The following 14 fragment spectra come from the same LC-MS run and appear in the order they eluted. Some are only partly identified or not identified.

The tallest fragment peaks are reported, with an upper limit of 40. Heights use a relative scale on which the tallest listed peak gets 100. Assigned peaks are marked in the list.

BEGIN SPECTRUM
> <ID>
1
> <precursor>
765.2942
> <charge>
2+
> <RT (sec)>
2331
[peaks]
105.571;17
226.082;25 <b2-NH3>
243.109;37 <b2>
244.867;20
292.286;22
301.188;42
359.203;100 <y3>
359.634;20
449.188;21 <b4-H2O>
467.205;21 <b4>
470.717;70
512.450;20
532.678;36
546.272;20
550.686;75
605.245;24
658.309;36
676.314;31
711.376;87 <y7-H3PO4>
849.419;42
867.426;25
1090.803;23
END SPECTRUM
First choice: NQSHSS(ph)PSVS(ph)PSR
Estimated probability: 0.40
Alternatives: NQSHS(ph)SPSVS(ph)PSR (prob. 0.30); NQSHSS(ph)PS(ph)VSPSR (prob. 0.10)
The site of the modification is ambiguous.
Neutral mass: 1528.574 Da

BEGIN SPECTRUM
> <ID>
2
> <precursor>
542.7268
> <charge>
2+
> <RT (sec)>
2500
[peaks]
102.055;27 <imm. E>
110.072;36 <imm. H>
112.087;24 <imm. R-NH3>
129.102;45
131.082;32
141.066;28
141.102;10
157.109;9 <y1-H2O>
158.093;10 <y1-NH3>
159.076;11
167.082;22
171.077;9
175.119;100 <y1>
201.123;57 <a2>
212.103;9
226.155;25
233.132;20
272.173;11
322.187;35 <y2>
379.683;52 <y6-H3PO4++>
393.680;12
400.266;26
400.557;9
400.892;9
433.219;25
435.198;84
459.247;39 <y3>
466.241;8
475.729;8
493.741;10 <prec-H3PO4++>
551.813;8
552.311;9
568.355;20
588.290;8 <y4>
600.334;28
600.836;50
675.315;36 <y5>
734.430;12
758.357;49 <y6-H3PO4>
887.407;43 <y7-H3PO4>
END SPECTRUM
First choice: VET(ph)SEHFR
Estimated probability: 0.90
Alternatives: VETS(ph)EHFR (prob. 0.10)
The site of the modification is ambiguous.
Matched intensity: 50%
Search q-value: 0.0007
Source protein: Lamina-associated polypeptide 2, isoforms beta/gamma (TMPO, P42167)
Neutral mass: 1083.439 Da

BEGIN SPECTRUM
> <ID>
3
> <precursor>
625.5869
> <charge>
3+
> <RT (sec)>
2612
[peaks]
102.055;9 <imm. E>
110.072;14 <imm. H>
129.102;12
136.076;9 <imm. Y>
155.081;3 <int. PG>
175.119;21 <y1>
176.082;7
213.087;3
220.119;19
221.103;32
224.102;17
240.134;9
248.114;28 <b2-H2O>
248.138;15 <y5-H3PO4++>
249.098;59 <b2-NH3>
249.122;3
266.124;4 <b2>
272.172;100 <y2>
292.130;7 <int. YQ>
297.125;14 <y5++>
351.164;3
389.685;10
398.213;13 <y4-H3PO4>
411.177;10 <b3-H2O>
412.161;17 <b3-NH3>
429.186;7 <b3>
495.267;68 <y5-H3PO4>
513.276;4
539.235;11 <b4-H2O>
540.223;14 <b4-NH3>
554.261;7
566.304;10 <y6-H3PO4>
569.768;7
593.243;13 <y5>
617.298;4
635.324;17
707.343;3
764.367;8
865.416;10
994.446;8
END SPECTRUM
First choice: QHYQKETES(ph)APGS(ph)PR
Estimated probability: 0.70
Alternatives: QHYQKET(ph)ESAPGS(ph)PR (prob. 0.25)
The site of the modification is ambiguous.
Source protein: La-related protein 1 (LARP1, Q6PKG0)
Neutral mass: 1873.739 Da

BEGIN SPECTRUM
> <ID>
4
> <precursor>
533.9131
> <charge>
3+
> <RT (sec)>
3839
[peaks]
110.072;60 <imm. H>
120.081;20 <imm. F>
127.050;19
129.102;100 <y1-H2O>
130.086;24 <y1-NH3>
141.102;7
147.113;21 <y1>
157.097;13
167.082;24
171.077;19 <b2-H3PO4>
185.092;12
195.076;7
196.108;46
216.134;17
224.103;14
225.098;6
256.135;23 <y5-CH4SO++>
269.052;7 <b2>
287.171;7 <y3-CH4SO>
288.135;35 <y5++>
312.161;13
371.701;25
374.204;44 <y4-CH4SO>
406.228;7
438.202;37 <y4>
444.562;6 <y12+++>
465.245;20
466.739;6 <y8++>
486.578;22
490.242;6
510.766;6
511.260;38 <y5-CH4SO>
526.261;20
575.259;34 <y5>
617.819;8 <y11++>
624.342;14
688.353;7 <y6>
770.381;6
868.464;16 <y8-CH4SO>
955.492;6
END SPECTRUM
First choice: TS(ph)PSKSPFLHSGM(ox)K
Estimated probability: 0.85
Alternatives: T(ph)SPSKSPFLHSGM(ox)K (prob. 0.10)
The site of the modification is ambiguous.
Matched intensity: 62%
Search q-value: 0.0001
Source protein: AT-rich interactive domain-containing protein 1A (ARID1A, O14497)
Neutral mass: 1598.717 Da

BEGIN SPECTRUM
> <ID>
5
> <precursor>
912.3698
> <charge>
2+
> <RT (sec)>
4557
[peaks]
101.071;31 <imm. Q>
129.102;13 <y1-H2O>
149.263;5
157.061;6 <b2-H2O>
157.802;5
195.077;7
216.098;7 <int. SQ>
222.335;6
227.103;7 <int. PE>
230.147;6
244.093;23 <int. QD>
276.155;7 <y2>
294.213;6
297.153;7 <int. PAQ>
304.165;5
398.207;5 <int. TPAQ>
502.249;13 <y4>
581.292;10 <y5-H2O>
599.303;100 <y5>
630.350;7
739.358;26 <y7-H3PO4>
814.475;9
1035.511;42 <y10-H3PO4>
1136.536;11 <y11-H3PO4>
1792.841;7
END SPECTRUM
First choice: SSQDGDTPAQAS(ph)PPEEK
Estimated probability: 0.90
Matched intensity: 83%
Source protein: Rho GTPase-activating protein 27 (ARHGAP27, Q6ZUM4)
Neutral mass: 1822.725 Da

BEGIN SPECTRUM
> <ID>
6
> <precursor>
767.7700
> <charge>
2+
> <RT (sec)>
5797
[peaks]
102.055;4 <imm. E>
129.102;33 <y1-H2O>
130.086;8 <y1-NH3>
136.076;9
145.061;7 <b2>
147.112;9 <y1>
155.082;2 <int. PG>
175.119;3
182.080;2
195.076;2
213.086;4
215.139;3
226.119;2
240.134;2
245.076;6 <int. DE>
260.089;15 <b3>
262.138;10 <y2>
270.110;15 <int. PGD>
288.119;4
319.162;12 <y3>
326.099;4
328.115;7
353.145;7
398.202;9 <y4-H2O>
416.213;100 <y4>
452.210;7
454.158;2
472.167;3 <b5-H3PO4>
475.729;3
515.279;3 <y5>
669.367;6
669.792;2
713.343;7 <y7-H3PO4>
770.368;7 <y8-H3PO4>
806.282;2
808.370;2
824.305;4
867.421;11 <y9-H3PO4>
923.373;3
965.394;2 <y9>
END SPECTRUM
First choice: SGDET(ph)PGS(ph)EVPGDK
Estimated probability: 0.99
Matched intensity: 76%
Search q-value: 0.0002
Source protein: Heterogeneous nuclear ribonucleoprotein U-like protein 2 (HNRNPUL2, Q1KMD3)
Neutral mass: 1533.525 Da

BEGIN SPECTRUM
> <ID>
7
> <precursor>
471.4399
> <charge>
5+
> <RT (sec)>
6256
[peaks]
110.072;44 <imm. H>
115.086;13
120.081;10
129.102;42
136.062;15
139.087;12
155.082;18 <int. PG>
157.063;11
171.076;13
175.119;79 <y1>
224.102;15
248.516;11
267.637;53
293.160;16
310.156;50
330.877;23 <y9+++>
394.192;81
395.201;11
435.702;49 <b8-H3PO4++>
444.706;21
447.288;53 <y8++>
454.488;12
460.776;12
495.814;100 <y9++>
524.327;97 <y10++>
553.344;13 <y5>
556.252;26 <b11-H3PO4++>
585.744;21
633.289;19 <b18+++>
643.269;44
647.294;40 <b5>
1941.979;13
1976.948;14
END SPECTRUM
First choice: HRDTHPGS(ph)PGSPGPALRPLPAR
Estimated probability: 0.50
Alternatives: HRDTHPGSPGS(ph)PGPALRPLPAR (prob. 0.40)
The site of the modification is ambiguous.
Source protein: Zinc finger protein 444 (ZNF444, Q8N0Y2)
Neutral mass: 2352.163 Da

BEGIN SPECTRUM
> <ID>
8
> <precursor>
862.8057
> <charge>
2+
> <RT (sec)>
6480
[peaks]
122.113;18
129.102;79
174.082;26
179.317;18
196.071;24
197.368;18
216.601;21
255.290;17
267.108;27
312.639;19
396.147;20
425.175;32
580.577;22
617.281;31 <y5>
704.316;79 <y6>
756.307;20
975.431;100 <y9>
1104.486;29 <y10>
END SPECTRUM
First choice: SAS(ph)S(ph)GAEGDVSSEREP
Estimated probability: 0.30
Alternatives: S(ph)ASS(ph)GAEGDVSSEREP (prob. 0.30); S(ph)AS(ph)SGAEGDVSSEREP (prob. 0.25)
The site of the modification is ambiguous.
Source protein: D-aminoacyl-tRNA deacylase 1 (DTD1, Q8TEA8)
Neutral mass: 1723.597 Da

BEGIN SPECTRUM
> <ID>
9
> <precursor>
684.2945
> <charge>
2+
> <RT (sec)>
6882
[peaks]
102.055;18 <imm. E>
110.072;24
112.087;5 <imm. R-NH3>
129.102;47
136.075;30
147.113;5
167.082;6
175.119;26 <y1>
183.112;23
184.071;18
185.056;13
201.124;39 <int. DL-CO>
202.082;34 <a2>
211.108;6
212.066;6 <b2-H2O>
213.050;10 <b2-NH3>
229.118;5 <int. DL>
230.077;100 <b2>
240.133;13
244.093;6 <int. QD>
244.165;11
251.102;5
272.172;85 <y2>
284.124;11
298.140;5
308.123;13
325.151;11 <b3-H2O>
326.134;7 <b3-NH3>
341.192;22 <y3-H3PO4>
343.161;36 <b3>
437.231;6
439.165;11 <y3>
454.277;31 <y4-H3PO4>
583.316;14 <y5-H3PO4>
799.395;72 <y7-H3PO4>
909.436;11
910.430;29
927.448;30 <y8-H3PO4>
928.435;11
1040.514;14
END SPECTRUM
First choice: NDLQDTEIS(ph)PR
Estimated probability: 0.99
Matched intensity: 66%
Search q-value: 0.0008
Source protein: E3 ubiquitin-protein ligase RAD18 (RAD18, Q9NS91)
Neutral mass: 1366.574 Da

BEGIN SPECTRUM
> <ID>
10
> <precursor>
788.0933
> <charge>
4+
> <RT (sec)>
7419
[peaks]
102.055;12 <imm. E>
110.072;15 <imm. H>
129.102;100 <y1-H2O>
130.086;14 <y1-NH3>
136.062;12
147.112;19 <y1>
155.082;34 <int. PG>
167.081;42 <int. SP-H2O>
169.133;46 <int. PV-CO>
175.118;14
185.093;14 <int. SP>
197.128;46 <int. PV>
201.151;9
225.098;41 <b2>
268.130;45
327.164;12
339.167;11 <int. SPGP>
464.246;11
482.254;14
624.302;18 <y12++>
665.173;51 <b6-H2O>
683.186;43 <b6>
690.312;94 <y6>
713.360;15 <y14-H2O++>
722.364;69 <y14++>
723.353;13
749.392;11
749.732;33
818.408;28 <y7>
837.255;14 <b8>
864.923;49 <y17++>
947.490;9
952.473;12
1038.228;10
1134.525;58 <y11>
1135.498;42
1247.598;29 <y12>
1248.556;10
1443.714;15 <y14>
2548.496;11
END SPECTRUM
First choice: SHM(ox)S(ph)GSPGPGGSNTAPSTPVIGGSDKPGMEEK
Estimated probability: 0.50
Alternatives: SHM(ox)SGS(ph)PGPGGSNTAPSTPVIGGSDKPGMEEK (prob. 0.35)
The site of the modification is ambiguous.
Source protein: Extended synaptotagmin-2 (ESYT2, A0FGR8)
Neutral mass: 3148.344 Da

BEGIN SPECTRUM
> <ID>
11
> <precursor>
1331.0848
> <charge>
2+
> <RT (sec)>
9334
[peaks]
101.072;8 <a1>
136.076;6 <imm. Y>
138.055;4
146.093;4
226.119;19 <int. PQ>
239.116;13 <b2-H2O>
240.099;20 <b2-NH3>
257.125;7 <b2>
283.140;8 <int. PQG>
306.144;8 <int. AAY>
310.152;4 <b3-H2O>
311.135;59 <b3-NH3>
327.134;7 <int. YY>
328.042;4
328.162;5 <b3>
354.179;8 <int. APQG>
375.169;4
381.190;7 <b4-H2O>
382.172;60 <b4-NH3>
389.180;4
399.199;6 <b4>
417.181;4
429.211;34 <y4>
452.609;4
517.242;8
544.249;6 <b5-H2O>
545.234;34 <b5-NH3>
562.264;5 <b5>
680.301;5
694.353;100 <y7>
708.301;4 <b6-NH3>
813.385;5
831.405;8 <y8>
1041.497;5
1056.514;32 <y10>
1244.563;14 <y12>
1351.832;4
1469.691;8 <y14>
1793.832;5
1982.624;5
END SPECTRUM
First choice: QQAAYYAQTS(ph)PQGMPQHPPAPQGQ
Estimated probability: 0.75
Alternatives: QQAAYYAQT(ph)SPQGMPQHPPAPQGQ (prob. 0.10)
The site of the modification is ambiguous.
Source protein: Far upstream element-binding protein 1 (FUBP1, Q96AE4)
Neutral mass: 2660.155 Da

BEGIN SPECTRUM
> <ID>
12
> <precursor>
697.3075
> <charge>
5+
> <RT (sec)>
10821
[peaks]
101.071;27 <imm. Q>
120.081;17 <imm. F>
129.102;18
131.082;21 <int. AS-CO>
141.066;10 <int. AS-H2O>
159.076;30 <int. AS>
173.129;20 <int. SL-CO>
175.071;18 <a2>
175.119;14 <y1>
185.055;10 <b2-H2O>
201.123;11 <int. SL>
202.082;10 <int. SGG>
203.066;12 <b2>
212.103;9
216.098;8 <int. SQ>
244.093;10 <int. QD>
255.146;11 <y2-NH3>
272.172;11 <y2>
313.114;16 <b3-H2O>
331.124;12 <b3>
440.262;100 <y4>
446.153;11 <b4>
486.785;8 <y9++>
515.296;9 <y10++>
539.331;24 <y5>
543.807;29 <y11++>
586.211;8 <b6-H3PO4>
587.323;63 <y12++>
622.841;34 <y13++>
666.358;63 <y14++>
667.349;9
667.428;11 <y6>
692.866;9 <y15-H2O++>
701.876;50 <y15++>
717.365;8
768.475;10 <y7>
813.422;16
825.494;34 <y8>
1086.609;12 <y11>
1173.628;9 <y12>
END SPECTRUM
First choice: DSQDAS(ph)AEQSDHDDEVASLASASGGFGTKVPAPR
Estimated probability: 0.35
Alternatives: DSQDASAEQS(ph)DHDDEVASLASASGGFGTKVPAPR (prob. 0.35); DSQDASAEQSDHDDEVAS(ph)LASASGGFGTKVPAPR (prob. 0.25)
The site of the modification is ambiguous.
Source protein: Enhancer of mRNA-decapping protein 4 (EDC4, Q6P2E9)
Neutral mass: 3481.501 Da

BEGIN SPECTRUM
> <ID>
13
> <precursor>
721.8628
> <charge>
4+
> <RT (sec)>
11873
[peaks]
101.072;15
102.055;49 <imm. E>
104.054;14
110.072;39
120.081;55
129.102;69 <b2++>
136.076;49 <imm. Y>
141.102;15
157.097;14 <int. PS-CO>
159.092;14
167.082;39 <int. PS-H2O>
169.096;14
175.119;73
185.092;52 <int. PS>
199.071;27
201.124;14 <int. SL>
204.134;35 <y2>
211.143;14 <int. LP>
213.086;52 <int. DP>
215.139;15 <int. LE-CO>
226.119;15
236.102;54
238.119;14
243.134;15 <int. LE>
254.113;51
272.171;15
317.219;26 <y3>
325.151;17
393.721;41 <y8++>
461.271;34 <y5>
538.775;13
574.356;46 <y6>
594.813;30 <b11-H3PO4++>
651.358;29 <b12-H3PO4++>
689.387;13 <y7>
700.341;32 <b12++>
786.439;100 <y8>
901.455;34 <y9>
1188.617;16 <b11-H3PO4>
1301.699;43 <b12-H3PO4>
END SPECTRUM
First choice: KKYDLESAS(ph)AILPSSAIEDPDLGSLGK
Estimated probability: 0.45
Alternatives: KKYDLES(ph)ASAILPSSAIEDPDLGSLGK (prob. 0.45)
The site of the modification is ambiguous.
Source protein: Rab11 family-interacting protein 5 (RAB11FIP5, Q9BXF6)
Neutral mass: 2883.422 Da

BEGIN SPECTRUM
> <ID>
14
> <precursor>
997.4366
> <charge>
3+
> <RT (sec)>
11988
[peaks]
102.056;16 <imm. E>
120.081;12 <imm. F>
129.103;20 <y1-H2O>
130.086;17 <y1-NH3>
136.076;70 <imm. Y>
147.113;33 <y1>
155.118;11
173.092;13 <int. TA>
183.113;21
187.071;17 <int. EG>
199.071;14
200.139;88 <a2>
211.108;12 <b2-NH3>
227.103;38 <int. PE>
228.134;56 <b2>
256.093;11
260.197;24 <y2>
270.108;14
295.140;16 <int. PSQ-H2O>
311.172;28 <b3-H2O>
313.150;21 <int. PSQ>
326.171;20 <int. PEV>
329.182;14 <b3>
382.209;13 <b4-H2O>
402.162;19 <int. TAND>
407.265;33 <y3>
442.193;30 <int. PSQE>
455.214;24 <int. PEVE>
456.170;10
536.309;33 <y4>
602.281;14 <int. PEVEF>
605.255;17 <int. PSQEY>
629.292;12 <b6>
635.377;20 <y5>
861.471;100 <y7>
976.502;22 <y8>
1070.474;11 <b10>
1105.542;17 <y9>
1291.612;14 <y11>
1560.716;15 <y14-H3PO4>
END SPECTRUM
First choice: NLTANDPSQEYVAS(ph)EGEEDPEVEFLK
Estimated probability: 0.95
Matched intensity: 92%
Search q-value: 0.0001
Source protein: Corepressor interacting with RBPJ 1 (CIR1, Q86X95)
Neutral mass: 2989.288 Da

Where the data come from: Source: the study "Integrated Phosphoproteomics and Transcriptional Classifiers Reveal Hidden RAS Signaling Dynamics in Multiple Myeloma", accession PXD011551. Taxon: Homo sapiens. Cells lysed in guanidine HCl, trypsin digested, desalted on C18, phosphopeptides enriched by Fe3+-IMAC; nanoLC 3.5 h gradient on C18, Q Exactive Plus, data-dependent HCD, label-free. Experimental condition: health: multiple myeloma; strain: MM.1S; extract: phosphopeptide enrichment (Fe3+-IMAC). Digest: trypsin. Recorded with HCD fragmentation (instrument: Q Exactive Plus).